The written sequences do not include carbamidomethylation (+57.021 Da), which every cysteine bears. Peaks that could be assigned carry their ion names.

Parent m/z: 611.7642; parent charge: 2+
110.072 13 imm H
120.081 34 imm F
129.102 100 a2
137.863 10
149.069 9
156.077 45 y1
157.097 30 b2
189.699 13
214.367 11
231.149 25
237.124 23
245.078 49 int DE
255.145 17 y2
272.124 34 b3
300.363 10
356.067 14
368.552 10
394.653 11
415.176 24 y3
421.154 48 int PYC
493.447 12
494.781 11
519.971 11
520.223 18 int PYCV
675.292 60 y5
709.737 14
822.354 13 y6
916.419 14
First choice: GVDEFPYCVH, probability 0.99
Modified residues: only the fixed ones
Calculated mass: 1221.5125 Da
Matched intensity: 71%
Cleavage: one end was not made by the enzyme
Order not shown by the fragments: G1-V2, P6-Y7

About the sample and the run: The sample derives from Physcomitrium patens. Experimental condition: material: protonema; treatment: low light; mixed genotypes: wild type background (plastid roGFP2 sensor line) and gr1 knockout. Protein cleavage by trypsin. Fragmentation: HCD; instrument: Q Exactive.